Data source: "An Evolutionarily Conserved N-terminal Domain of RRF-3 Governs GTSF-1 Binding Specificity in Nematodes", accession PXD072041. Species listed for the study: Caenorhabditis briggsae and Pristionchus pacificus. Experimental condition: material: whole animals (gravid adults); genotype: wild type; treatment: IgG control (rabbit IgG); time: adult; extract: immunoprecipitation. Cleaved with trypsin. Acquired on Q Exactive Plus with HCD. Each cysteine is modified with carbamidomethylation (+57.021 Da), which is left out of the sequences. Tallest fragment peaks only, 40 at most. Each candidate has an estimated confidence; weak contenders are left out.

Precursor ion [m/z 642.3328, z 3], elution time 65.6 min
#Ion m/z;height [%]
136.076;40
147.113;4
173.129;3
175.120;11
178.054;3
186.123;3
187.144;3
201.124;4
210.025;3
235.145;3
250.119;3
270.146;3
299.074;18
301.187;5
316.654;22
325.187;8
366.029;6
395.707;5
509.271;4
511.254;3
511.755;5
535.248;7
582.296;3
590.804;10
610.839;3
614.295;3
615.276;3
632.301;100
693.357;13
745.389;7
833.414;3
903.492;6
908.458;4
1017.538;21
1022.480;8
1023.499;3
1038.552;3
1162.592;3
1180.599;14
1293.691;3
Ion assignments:
175.120  y1
535.248  y5
632.301  y6
316.654  y6 2+
745.389  y7
908.458  y8
1022.480  y9
511.755  y9 2+
693.357  b6
395.707  b7 2+
903.492  b8
1017.538  b9
509.271  b9 2+
1180.599  b10
590.804  b10 2+
1293.691  b11
614.295  y6-H2O
615.276  y6-NH3
1162.592  b10-H2O
582.296  b10-NH3 2+
173.129  internal VT-CO
201.124  internal VT
325.187  internal PIN
136.076  imm. Y
Likeliest peptide: KVTNSYPINYIPSSADR - high, 99%
Calculated mass: 1923.9690 Da; Precursor mass error: +3.9 ppm; From protein: Lam-3 (WBGene00109058, A0A2A6BM23)